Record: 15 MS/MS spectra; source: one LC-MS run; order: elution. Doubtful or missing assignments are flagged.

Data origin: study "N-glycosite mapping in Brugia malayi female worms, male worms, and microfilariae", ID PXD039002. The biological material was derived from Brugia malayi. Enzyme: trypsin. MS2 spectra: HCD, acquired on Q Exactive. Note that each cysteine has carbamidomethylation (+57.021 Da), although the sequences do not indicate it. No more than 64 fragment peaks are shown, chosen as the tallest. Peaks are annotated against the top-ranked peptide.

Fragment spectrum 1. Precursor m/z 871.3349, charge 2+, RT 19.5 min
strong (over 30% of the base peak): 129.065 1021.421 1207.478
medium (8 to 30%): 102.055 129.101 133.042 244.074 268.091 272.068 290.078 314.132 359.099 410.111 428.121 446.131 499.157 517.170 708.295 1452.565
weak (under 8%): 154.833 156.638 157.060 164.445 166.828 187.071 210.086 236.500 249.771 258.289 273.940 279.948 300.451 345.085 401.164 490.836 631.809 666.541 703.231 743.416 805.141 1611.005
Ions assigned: y6 (708.295); y9 +PTD (1021.421); y11 +GE (1207.478); y14 +SSA (1452.565); b2 +EC (290.078); y1-H2O (129.101); b2-H2O (272.068); b3-H2O (359.099); b4-H2O (446.131); b5-H2O (517.170); b7-H2O (703.231); a1 (102.055); int. AG (129.065); int. GE (187.071); int. PTD (314.132); int. PTDS (401.164); imm C(cam) (133.042)
Candidates, best first:
- ECSSAGEPTDSCEGQK (prob. 0.90)
Modifications: only the fixed ones | Elemental formula: C65H104N20O32S2 | Calculated mass: 1740.6567 Da | Precursor error: -0.8 ppm | Residues the ladder does not order: E1-C2, S3-A5, G6-E7, P8-D10, S11-K16

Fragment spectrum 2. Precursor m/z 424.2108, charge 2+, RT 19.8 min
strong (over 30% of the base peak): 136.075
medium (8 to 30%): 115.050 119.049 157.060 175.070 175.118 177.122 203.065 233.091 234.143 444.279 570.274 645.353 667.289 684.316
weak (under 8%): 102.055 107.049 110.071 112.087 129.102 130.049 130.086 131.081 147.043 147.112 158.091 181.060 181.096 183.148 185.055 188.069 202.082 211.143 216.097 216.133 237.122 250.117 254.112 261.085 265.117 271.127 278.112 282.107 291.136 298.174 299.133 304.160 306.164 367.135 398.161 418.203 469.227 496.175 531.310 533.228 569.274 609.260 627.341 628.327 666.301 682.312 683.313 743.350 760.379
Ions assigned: y1 +K (147.112); y2 +S (234.143); y4 +PL (444.279); y5 +S (531.310); y6 +N (645.353); y7 +D (760.379); b2 +SD (203.065); y1-H2O (129.102); y1-NH3 (130.086); y2-H2O (216.133); y6-H2O (627.341); y6-NH3 (628.327); y7-NH3 (743.350); b2-H2O (185.055); a2 (175.070); int. SPL (298.174); int. NSP (299.133)
Candidates, best first:
- SDNSPLSK (prob. 0.98)
Modifications: none | Elemental formula: C34H58N10O15 | Calculated mass: 846.4083 Da | Precursor error: -1.5 ppm | Residues the ladder does not order: P5-L6

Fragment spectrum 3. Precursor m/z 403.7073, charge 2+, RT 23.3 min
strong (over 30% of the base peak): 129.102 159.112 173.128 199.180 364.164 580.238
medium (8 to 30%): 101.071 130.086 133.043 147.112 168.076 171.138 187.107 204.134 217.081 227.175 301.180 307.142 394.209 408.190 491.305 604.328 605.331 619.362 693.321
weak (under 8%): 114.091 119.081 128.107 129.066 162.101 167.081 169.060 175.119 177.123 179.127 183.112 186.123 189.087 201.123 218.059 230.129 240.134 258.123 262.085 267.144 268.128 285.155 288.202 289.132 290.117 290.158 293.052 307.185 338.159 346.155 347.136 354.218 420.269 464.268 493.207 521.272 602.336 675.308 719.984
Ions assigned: y1 +K (147.112); y2 +G (204.134); y5 +CTD (580.238); y6 +I (693.321); b2 +LI (227.175); y1-H2O (129.102); y1-NH3 (130.086); y2-H2O (186.123); y2-NH3 (187.107); y6-H2O (675.308); y6-H2O++ (338.159); a2 (199.180); imm C(cam) (133.043)
Candidates, best first:
- LICTDGK (prob. 0.50)
- ISEAVCK (prob. 0.10)
The evidence is split between these peptides.

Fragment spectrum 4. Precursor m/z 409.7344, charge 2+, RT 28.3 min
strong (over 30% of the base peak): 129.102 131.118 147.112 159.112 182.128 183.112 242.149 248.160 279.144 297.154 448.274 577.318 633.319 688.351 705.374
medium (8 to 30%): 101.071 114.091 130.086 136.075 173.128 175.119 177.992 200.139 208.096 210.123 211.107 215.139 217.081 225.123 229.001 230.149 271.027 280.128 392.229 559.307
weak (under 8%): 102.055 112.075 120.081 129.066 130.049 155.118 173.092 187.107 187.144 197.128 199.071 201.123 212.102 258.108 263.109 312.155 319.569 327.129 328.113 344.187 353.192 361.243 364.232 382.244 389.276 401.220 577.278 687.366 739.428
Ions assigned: y1 +K (147.112); y2 +T (248.160); y3 +L (361.243); y4 +S (448.274); y5 +E (577.318); y6 +Q (705.374); y6++ (353.192); b2 +LQ (242.149); y1-H2O (129.102); y1-NH3 (130.086); y2-H2O (230.149); y5-H2O (559.307); y6-H2O (687.366); y6-NH3 (688.351); y6-H2O++ (344.187); b2-NH3 (225.123); precursor-NH3++ (401.220); imm Q (101.071); imm E (102.055)
Candidates, best first:
- LQESLTK (prob. 0.98)
Modifications: none | Elemental formula: C35H63N9O13 | Calculated mass: 817.4545 Da | Precursor error: -0.3 ppm | Residues the ladder does not order: none

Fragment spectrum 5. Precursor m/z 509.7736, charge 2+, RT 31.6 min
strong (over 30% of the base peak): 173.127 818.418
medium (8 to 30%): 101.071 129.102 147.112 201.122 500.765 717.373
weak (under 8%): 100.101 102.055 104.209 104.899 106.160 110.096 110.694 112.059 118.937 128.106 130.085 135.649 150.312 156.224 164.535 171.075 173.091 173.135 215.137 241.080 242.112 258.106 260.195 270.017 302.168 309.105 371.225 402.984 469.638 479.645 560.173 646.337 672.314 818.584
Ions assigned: y1 +K (147.112); y2 +L (260.195); y5 +QEE (646.337); y6 +A (717.373); y7 +T (818.418); b2 +TV (201.122); b3 +T (302.168); y1-H2O (129.102); y1-NH3 (130.085); y3-H2O (371.225); a2 (173.127); precursor-H2O++ (500.765); int. TA (173.091); int. QE (258.106); imm Q (101.071); imm E (102.055)
Candidates, best first:
- TVTAQEELK (prob. 0.85)
Modifications: none | Elemental formula: C43H75N11O17 | Calculated mass: 1017.5342 Da | Precursor error: -1.6 ppm | Residues the ladder does not order: T1-V2, Q5-E7

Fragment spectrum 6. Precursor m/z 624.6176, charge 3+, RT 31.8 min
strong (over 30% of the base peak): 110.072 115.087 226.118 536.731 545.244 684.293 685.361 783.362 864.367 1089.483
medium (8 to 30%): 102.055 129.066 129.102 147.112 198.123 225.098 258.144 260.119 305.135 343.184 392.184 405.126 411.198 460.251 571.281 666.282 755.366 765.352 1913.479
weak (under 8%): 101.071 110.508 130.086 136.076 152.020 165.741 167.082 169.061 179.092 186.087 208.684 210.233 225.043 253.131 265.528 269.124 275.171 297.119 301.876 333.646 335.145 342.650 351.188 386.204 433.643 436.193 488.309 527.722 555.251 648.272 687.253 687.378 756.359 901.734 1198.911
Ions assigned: no ion series assigned
Candidates, best first: none found

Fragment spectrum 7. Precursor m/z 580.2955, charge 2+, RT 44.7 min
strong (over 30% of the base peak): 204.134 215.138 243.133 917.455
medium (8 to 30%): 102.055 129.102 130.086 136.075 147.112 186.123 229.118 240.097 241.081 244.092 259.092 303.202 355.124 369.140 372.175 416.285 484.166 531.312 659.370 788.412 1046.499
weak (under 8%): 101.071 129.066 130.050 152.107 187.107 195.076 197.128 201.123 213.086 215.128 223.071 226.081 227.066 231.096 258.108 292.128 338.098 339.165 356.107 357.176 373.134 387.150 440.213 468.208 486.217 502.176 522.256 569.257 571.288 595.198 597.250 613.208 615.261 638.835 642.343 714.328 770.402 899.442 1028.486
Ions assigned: y1 +K (147.112); y2 +G (204.134); y3 +V (303.202); y4 +L (416.285); y5 +D (531.312); y6 +Q (659.370); y7 +E (788.412); y8 +E (917.455); y9 +E (1046.499); b2 +LE (243.133); b3 +E (372.175); y1-H2O (129.102); y1-NH3 (130.086); y2-H2O (186.123); y2-NH3 (187.107); y6-NH3 (642.343); y7-H2O (770.402); y8-H2O (899.442); y9-H2O (1028.486); a2 (215.138); precursor-H2O++ (571.288); int. DL-CO (201.123); int. DL (229.118); int. EE-CO (231.096); int. EQ-H2O (240.097); int. EE-H2O (241.081); int. QD (244.092); int. EQ (258.108); int. EE (259.092); int. EQD-H2O (355.124); int. QDL (357.176); int. EEQ-H2O (369.140); int. EQD (373.134); int. EEQ (387.150); int. EQDL (486.217); int. EEQD (502.176); imm Q (101.071); imm E (102.055)
Candidates, best first:
- LEEEQDLVGK (prob. 0.99)
Modifications: none | Elemental formula: C49H82N12O20 | Calculated mass: 1158.5768 Da | Precursor error: -0.3 ppm | Residues the ladder does not order: none

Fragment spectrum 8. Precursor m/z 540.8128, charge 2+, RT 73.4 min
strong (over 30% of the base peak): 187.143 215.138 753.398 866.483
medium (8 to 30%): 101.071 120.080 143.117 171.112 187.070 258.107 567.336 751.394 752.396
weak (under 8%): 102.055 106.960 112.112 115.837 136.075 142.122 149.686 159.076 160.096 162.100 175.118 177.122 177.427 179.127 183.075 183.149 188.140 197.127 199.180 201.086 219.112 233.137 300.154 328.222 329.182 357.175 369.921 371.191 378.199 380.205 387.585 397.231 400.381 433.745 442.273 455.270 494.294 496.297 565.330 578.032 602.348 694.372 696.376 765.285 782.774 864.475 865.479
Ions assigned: y1 +R (175.118); y4 +LHA (496.297); y5 +A (567.336); y7 +AD (753.398); y8 +L (866.483); y8++ (433.745); b2 +TL (215.138); b3 +L (328.222); b2-H2O (197.127); a2 (187.143); int. AD-CO (159.076); int. AD (187.070); int. ADA (258.107); int. LAD (300.154); int. LADA (371.191)
Candidates, best first:
- TLLADALHAR (prob. 0.50)

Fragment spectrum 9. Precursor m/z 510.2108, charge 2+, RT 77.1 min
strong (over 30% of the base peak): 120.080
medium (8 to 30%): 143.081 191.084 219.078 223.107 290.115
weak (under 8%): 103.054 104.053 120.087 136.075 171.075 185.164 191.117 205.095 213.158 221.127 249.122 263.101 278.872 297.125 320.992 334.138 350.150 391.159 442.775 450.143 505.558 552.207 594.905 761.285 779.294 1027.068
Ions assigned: no ion series assigned
Candidates, best first: no peptide assigned

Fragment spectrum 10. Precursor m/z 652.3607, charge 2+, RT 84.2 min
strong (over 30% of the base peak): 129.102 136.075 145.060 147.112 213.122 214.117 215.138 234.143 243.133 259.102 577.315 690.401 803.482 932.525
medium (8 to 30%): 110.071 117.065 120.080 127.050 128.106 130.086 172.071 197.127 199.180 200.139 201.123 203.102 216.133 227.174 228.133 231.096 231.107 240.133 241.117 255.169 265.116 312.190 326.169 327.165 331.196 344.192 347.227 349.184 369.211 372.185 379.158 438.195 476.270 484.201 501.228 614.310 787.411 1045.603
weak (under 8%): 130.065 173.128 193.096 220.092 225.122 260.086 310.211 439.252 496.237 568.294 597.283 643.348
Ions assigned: y1 +K (147.112); y2 +S (234.143); y3 +L (347.227); y4 +E (476.270); y5 +T (577.315); y6 +L (690.401); y7 +L (803.482); y8 +E (932.525); y9 +L (1045.603); b2 +SG (145.060); b3 +N (259.102); b4 +L (372.185); b5 +E (501.228); b6 +L (614.310); y1-H2O (129.102); y1-NH3 (130.086); y2-H2O (216.133); b2-H2O (127.050); b5-NH3 (484.201); b6-NH3 (597.283); a2 (117.065); a3 (231.107); a4 (344.192); precursor-H2O++ (643.348); int. GN (172.071); int. LS-CO (173.128); int. LT-H2O (197.127); int. LL-CO (199.180); int. NL-CO (200.139); int. LS (201.123); int. TE-CO (203.102); int. LT (215.138); int. LE-H2O (225.122); int. LL (227.174); int. NL (228.133); int. TE (231.096); int. LE (243.133)
Candidates, best first:
- SGNLELLTELSK (prob. 0.99)
Modifications: none | Elemental formula: C56H98N14O21 | Calculated mass: 1302.7031 Da | Precursor error: +2.9 ppm | Residues the ladder does not order: S1-G2

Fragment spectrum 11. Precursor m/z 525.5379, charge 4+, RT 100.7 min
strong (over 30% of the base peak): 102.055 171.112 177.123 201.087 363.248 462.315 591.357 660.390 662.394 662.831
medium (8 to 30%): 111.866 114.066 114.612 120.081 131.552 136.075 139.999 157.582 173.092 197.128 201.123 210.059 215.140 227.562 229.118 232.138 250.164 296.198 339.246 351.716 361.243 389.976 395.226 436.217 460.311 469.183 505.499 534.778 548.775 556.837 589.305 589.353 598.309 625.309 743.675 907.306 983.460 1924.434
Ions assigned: no ion series assigned
Candidates, best first: no peptide assigned

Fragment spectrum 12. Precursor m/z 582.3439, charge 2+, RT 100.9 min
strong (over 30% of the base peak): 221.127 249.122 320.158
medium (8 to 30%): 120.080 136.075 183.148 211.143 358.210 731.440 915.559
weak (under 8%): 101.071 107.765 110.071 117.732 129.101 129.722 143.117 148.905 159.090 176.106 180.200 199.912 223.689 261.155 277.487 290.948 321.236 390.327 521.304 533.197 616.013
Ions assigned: y2 +NK (261.155); y4 +FI (521.304); y6 +PI (731.440); y8 +AL (915.559); b2 +TF (249.122); b3 +A (320.158); y1-H2O (129.101); a2 (221.127); int. LP-CO (183.148); int. LP (211.143); int. PIF (358.210); imm F (120.080)
Candidates, best first:
- TFALPIFINK (prob. 0.75)

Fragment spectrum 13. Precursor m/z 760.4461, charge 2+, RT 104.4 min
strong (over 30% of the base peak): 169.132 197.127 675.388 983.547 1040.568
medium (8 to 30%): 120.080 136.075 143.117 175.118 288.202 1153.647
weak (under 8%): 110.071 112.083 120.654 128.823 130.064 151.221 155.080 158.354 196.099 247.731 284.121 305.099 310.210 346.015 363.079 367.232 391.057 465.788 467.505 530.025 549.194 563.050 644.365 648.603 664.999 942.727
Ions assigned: no ion series assigned
Candidates, best first: none found

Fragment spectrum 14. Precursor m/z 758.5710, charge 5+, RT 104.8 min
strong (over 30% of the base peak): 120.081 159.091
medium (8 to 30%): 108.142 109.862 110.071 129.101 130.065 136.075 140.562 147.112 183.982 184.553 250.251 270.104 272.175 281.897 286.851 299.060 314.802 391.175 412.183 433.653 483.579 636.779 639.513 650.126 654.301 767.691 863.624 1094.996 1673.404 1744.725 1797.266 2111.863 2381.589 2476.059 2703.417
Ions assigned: no ion series assigned
Candidates, best first: none found

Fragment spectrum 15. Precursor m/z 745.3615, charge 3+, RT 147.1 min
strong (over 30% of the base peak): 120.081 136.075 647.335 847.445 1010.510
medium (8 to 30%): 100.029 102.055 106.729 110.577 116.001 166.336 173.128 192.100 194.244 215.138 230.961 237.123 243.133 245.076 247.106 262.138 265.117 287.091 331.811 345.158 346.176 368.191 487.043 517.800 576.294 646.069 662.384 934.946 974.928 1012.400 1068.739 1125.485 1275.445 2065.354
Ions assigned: y2 +DK (262.138); y5 +NTV (576.294); y6 +A (647.335); y8 +TV (847.445); y9 +Y (1010.510); b2 +LE (243.133); b8 (1012.400); b9 +L (1125.485); a2 (215.138); int. YT-CO (237.123); int. DE (245.076); int. YT-H2O (247.106); int. YT (265.117); int. CAL (345.158); imm E (102.055); imm F (120.081); imm Y (136.075)
Candidates, best first:
- LEFDEFCALVYTVANTVDK (prob. 0.90)
Modifications: only the fixed ones | Elemental formula: C101H152N22O33S | Calculated mass: 2233.0613 Da | Precursor error: +0.6 ppm | Residues the ladder does not order: L1-E2, F3-A8, T12-V13, N15-V17, D18-K19